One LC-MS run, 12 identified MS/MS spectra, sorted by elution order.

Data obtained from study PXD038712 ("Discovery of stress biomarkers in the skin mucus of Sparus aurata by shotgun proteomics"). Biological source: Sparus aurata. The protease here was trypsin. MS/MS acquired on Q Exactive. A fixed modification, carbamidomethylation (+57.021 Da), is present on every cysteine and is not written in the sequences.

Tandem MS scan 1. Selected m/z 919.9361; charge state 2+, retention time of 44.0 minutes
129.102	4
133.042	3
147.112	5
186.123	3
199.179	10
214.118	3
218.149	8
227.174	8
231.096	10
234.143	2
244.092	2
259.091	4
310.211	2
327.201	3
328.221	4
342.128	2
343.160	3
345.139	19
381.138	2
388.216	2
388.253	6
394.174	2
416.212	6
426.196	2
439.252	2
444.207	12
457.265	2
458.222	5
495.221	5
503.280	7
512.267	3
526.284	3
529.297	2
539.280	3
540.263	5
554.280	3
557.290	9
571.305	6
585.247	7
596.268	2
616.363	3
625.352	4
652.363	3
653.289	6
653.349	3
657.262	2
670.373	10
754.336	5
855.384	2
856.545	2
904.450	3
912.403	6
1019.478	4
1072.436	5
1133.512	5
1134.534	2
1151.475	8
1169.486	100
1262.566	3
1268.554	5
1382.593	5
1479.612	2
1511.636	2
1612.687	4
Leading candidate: IITENVPCGTTGTTCSK
Confidence in the match: very high, 99%
Explained peaks:
  129.102 y(1)-H2O
  133.042 C(cam) immonium
  147.112 y(1)
  186.123 internal-NV-CO
  199.179 a(2)
  214.118 internal-NV
  227.174 b(2)
  231.096 internal-TE
  234.143 y(2)
  244.092 internal-EN
  310.211 b(3)-H2O
  328.221 b(3)
  343.160 internal-ENV
  345.139 internal-TEN
  394.174 y(3)
  439.252 b(4)-H2O
  444.207 internal-TENV
  457.265 b(4)
  458.222 internal-ITEN
  495.221 y(4)
  554.280 b(5)-NH3
  571.305 b(5)
  585.247 y(11)++
  596.268 y(5)
  652.363 b(6)-H2O
  653.289 y(6)
  653.349 b(6)-NH3
  670.373 b(6)
  754.336 y(7)
  855.384 y(8)
  912.403 y(9)
  1072.436 y(10)
  1151.475 y(11)-H2O
  1169.486 y(11)
  1268.554 y(12)
  1382.593 y(13)
  1511.636 y(14)
  1612.687 y(15)

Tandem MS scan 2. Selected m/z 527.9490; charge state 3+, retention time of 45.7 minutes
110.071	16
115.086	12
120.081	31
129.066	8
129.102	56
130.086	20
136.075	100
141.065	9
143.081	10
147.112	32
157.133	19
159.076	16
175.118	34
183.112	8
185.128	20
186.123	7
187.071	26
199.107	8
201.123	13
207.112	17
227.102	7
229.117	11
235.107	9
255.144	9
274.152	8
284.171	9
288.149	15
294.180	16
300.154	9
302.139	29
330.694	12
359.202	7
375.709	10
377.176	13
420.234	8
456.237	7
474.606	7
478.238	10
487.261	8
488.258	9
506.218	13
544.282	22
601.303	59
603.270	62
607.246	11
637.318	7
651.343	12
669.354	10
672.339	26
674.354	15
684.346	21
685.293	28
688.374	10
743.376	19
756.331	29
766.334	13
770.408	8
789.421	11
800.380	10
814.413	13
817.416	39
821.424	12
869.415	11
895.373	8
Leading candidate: LAGASPATVAAAGGGASPR
Confidence in the match: very high, 99%
Explained peaks:
  157.133 a(2)
  175.118 y(1)
  185.128 b(2)
  207.112 y(4)-NH3++
  255.144 y(2)-NH3
  359.202 y(3)
  487.261 y(5)
  544.282 y(6)
  601.303 y(7)
  651.343 b(8)-H2O
  669.354 b(8)
  672.339 y(8)
  743.376 y(9)
  814.413 y(10)

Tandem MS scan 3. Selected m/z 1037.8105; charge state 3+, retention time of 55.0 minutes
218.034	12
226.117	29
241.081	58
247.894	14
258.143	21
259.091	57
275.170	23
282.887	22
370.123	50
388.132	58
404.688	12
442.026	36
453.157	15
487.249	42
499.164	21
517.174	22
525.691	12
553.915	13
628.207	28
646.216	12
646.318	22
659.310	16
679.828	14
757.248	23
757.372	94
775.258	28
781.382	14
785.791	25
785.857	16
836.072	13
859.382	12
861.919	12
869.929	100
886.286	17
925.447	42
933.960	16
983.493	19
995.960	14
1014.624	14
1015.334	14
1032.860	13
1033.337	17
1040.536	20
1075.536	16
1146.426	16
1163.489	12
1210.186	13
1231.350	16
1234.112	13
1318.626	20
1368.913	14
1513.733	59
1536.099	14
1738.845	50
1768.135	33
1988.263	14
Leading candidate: EEEEEEEEIVQPQPVNETQTEKPDQK
Confidence in the match: very high, 99%
Explained peaks:
  226.117 internal-QP
  241.081 b(2)-H2O
  258.143 y(2)-NH3
  259.091 b(2)
  275.170 y(2)
  370.123 b(3)-H2O
  388.132 b(3)
  487.249 y(4)
  499.164 b(4)-H2O
  517.174 b(4)
  628.207 b(5)-H2O
  646.216 b(5)
  659.310 y(11)++
  757.248 b(6)-H2O
  757.372 y(13)++
  775.258 b(6)
  869.929 y(15)++
  886.286 b(7)-H2O
  925.447 y(16)-NH3++
  933.960 y(16)++
  983.493 y(17)++
  1015.334 b(8)-H2O
  1033.337 b(8)
  1146.426 b(9)
  1513.733 y(13)
  1738.845 y(15)

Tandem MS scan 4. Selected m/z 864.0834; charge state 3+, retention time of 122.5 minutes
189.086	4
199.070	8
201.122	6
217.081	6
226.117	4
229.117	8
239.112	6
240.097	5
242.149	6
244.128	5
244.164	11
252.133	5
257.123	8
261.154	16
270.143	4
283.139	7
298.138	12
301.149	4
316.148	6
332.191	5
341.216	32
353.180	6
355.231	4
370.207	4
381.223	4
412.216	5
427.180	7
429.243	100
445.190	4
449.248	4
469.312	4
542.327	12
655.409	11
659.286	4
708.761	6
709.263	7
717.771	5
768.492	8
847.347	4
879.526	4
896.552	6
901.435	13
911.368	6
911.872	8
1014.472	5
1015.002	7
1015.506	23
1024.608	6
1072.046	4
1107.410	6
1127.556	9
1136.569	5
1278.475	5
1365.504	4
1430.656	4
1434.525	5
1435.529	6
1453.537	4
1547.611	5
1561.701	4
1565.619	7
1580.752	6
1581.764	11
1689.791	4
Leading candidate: YGPGFHSDMDGNSSIQQILIPANK at M+1
Confidence in the match: high, 90%
Explained peaks:
  201.122 internal-SI
  242.149 internal-IQ
  244.128 y(2)-NH3
  257.123 internal-QQ
  261.154 y(2)
  283.139 internal-PAN
  332.191 y(3)
  355.231 internal-QIL
  370.207 internal-IQQ
  412.216 y(4)-NH3
  429.243 y(4)
  542.327 y(5)
  655.409 y(6)
  659.286 b(6)
  717.771 b(14)-H2O++
  768.492 y(7)
  847.347 b(16)++
  879.526 y(8)-NH3
  896.552 y(8)
  911.368 b(17)++
  911.872 b(17)++ M+1
  1024.608 y(9)
  1107.410 b(10)
  1278.475 b(12)
  1365.504 b(13)
  1434.525 b(14)-H2O
  1435.529 b(14)-H2O M+1
  1547.611 b(15)-H2O
  1565.619 b(15)
Another precursor seems to contribute: ESVELPLTHPEYYEEMGIKPPK [z=3] - b(2) 217.081, y(2) 244.164, b(3) 316.148, y(3) 341.216, b(4) 445.190, y(4) 469.312, y(13) 1580.752

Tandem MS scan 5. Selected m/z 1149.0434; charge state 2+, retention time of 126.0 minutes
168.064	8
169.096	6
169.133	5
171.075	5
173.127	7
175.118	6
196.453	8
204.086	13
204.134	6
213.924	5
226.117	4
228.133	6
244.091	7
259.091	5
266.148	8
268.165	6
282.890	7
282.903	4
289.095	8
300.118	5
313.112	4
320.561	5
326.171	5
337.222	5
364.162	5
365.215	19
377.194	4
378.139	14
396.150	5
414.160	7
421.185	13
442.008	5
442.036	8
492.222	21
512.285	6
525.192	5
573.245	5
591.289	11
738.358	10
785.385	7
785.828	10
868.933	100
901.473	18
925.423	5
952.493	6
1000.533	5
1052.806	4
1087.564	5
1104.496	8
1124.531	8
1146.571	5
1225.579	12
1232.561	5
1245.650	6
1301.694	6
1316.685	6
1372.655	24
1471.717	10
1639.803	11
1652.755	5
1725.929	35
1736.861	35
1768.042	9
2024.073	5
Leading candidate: ENSTEPPAVFTGDTLFVAGCGK
Confidence in the match: very high, 99%
Explained peaks:
  169.096 internal-PA
  204.134 y(2)
  228.133 internal-VAG
  244.091 b(2)
  266.148 internal-PPA
  268.165 internal-PAV
  289.095 internal-AGC
  313.112 b(3)-H2O
  364.162 y(3)
  365.215 internal-PPAV
  414.160 b(4)-H2O
  421.185 y(4)
  492.222 y(5)
  512.285 internal-PPAVF
  591.289 y(6)
  738.358 y(7)
  868.933 y(17)++
  925.423 b(9)
  952.493 y(9)
  1124.531 y(11)
  1225.579 y(12)
  1372.655 y(13)
  1471.717 y(14)
  1639.803 y(16)
  1736.861 y(17)

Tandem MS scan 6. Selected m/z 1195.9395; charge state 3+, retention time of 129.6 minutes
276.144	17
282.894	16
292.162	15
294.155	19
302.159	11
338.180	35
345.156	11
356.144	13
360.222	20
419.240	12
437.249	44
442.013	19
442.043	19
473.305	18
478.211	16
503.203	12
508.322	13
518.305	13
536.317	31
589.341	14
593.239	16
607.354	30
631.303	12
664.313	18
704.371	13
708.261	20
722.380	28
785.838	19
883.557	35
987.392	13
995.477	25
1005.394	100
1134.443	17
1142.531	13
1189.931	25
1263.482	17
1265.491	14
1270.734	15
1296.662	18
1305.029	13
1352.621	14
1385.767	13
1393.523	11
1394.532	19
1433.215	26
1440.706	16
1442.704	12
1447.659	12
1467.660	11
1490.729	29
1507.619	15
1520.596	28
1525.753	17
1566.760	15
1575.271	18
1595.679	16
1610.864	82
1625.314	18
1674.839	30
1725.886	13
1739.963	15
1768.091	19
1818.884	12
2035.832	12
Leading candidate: HTVVVADTGDFNAIDEYKPQDATTNPSLILAAAK
Confidence in the match: high, 90%
Explained peaks:
  292.162 internal-YK
  338.180 b(3)
  360.222 y(4)
  419.240 b(4)-H2O
  437.249 b(4)
  473.305 y(5)
  508.322 a(5)
  518.305 b(5)-H2O
  536.317 b(5)
  589.341 b(6)-H2O
  607.354 b(6)
  664.313 b(13)++
  704.371 b(7)-H2O
  722.380 b(7)
  883.557 y(9)
  995.477 b(10)
  1142.531 b(11)
  1189.931 p-H2O+++
  1270.734 y(13)
  1385.767 y(14)
  1440.706 b(14)
  1525.753 y(29)++
  1566.760 y(30)-NH3++
  1575.271 y(30)++
  1610.864 y(16)

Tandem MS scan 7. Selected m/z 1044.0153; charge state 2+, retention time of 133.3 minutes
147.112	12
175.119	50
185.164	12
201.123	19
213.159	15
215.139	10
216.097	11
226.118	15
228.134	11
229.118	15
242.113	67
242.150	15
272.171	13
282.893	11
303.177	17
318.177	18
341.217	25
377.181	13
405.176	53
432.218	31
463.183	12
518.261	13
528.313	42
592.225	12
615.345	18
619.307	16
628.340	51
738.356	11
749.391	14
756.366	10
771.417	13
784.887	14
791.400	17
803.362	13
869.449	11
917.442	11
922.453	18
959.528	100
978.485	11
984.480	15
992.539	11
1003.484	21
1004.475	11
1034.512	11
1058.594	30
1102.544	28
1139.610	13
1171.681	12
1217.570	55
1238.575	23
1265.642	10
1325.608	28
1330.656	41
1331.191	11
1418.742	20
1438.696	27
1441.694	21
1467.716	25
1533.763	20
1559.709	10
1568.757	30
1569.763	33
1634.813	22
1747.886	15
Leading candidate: DKPSYDEIFYTLSPINGK
Confidence in the match: high, 90%
Explained peaks:
  147.112 y(1)
  226.118 b(2)-H2O
  318.177 y(3)
  528.313 y(5)
  615.345 y(6)
  922.453 y(16)++
  992.539 y(9)
  1139.610 y(10)
Another precursor seems to contribute: VLQLTDSCIVPISYQVPR [z=2] - y(1) 175.119, b(2) 213.159, y(2) 272.171, b(3) 341.217, y(6) 749.391, b(8) 917.442, y(8) 959.528, y(9) 1058.594, y(10) 1171.681, y(12) 1418.742, y(13) 1533.763, y(14) 1634.813

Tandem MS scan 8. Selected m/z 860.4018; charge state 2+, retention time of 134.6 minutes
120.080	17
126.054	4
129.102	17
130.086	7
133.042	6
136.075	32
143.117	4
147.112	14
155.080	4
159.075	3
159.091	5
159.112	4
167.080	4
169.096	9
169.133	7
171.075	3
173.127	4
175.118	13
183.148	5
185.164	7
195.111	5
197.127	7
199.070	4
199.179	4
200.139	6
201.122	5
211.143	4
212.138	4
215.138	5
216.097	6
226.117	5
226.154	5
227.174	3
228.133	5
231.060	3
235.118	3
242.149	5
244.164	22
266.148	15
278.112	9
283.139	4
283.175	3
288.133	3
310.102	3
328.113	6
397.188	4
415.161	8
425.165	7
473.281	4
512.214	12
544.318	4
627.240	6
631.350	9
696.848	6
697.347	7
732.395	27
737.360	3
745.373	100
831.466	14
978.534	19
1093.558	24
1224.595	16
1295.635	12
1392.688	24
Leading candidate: DDPPAMDFVTSAANLR
Confidence in the match: very high, 99%
Explained peaks:
  120.080 F immonium
  159.075 internal-SA
  169.096 internal-PA
  173.127 internal-VT-CO
  175.118 y(1)
  195.111 internal-PP
  200.139 internal-NL-CO
  201.122 internal-VT
  228.133 internal-NL
  231.060 b(2)
  266.148 internal-PPA
  310.102 b(3)-H2O
  328.113 b(3)
  397.188 internal-PPAM
  415.161 internal-PAMD
  425.165 b(4)
  473.281 y(4)
  512.214 internal-PPAMD
  544.318 y(5)
  627.240 b(6)
  631.350 y(6)
  696.848 y(13)++
  697.347 y(13)++ M+1
  732.395 y(7)
  745.373 y(14)++
  831.466 y(8)
  978.534 y(9)
  1093.558 y(10)
  1224.595 y(11)
  1295.635 y(12)
  1392.688 y(13)

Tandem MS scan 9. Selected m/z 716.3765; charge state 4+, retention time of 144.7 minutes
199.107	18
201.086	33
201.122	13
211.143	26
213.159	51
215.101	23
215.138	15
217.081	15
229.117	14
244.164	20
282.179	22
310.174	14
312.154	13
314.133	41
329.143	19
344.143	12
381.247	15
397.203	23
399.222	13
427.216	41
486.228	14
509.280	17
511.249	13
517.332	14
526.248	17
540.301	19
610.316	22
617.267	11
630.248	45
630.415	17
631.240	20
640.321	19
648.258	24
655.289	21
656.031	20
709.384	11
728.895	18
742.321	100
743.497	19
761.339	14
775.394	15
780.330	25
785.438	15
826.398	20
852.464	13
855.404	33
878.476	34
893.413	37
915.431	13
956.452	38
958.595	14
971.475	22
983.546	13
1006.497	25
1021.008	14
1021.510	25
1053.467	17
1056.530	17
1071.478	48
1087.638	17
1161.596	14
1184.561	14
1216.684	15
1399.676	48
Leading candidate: LVVGGDPLAVIEDGKPYAELWMGAHPK
Confidence in the match: high, 90%
Explained peaks:
  213.159 b(2)
  244.164 y(2)
  312.154 y(6)-NH3++
  509.280 y(5)
  526.248 y(9)-NH3++
  640.321 y(6)
  826.398 y(7)
  971.475 y(17)++
  1021.008 y(18)++
  1021.510 y(18)++ M+1
  1056.530 y(19)++
  1161.596 y(21)++
  1399.676 y(12)
Another precursor seems to contribute: EAFDNAIAELDTLSEESYK [z=3] - b(2) 201.086, y(2) 310.174, y(3) 397.203, b(6) 648.258, y(5) 655.289, y(6) 742.321, b(7) 761.339, y(7) 855.404, y(8) 956.452, y(9) 1071.478, y(10) 1184.561

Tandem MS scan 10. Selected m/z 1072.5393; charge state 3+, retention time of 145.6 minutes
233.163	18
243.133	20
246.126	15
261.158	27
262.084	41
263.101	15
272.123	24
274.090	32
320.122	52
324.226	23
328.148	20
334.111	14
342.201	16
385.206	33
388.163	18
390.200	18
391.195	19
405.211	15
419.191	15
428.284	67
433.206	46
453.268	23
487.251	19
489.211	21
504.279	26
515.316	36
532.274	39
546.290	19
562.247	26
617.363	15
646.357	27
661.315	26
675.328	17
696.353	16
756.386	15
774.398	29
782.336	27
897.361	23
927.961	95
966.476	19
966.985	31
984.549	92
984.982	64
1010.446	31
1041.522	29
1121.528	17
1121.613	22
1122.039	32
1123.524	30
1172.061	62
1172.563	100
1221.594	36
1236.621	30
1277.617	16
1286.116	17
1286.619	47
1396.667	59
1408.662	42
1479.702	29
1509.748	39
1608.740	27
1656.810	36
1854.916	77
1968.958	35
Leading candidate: LVGDFLEVTCINPTFICDHPQIMSPLAK
Confidence in the match: very high, 99%
Explained peaks:
  233.163 internal-FL-CO
  243.133 internal-LE
  261.158 internal-FL
  262.084 internal-TC
  263.101 internal-DF
  272.123 internal-VGD
  320.122 internal-GDF
  342.201 internal-LEV
  385.206 b(4)
  388.163 internal-CIN
  390.200 internal-FLE
  419.191 internal-VGDF
  428.284 y(4)
  433.206 internal-GDFL
  489.211 internal-TCIN
  504.279 a(5)
  515.316 y(5)
  532.274 b(5)
  646.357 y(6)
  756.386 b(7)-H2O
  774.398 b(7)
  927.961 y(16)++
  984.549 y(9)
  984.982 y(17)++
  1041.522 y(18)++
  1121.528 y(19)++
  1121.613 y(10)
  1122.039 y(19)++ M+1
  1172.061 y(20)++
  1172.563 y(20)++ M+1
  1221.594 y(21)++
  1286.116 y(22)++
  1286.619 y(22)++ M+1
  1396.667 y(12)
  1509.748 y(13)
  1656.810 y(14)
  1854.916 y(16)
  1968.958 y(17)

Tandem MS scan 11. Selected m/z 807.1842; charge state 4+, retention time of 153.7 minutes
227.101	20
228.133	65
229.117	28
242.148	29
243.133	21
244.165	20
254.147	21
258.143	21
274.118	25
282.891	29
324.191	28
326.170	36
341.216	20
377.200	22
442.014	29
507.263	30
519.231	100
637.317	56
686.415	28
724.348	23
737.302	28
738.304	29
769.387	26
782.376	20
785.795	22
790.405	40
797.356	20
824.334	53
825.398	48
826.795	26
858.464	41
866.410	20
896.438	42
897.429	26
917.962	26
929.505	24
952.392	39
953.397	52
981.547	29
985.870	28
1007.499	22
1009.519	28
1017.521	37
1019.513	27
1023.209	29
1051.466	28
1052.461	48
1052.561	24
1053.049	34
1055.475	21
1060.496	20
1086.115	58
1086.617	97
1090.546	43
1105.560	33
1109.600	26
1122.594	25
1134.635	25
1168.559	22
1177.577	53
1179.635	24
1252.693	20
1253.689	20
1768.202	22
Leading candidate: GTNYQSPHGIPIDLLDRLLIIATSPYTEK
Confidence in the match: high, 90%
Explained peaks:
  258.143 y(2)-H2O
  326.170 internal-PID
  377.200 y(3)
  637.317 y(5)
  724.348 y(6)
  825.398 y(7)
  826.795 y(22)+++
  896.438 y(8)
  1009.519 y(9)
  1023.209 y(27)+++
  1052.561 b(19)++
  1055.475 b(10)
  1086.115 y(19)++
  1086.617 y(19)++ M+1
  1105.560 y(10)-NH3
  1122.594 y(10)
Another precursor seems to contribute: ADTNLGNILLNIIVQSSMPCSR [z=3] - y(4) 519.231, y(6) 737.302, y(7) 824.334, y(8) 952.392, y(9) 1051.466

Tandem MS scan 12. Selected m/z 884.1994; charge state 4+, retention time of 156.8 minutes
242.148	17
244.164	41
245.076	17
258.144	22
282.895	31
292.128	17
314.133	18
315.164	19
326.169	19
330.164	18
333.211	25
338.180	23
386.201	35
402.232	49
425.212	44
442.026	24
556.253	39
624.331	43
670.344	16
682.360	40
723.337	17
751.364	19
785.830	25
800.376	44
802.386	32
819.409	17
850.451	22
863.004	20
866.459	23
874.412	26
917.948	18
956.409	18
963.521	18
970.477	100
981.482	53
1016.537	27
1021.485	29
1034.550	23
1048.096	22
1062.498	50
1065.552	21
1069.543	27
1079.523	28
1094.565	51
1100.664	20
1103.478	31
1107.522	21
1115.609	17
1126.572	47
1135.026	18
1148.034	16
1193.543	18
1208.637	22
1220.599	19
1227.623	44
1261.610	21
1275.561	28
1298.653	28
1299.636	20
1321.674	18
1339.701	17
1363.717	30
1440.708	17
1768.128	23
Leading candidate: LAVSEVVH(ox)QATLDVDEAGATAAAATGVGIMLMSYR
Confidence in the match: high, 90%
Explained peaks:
  258.144 internal-AVS
  315.164 internal-ATAA
  326.169 y(5)-H2O++
  330.164 internal-TLD
  338.180 y(2)
  425.212 y(3)
  556.253 y(4)
  624.331 b(12)-NH3++
  800.376 y(6)
  970.477 y(8)
  1069.543 y(9)
  1126.572 y(10)
  1227.623 y(11)
  1298.653 y(12)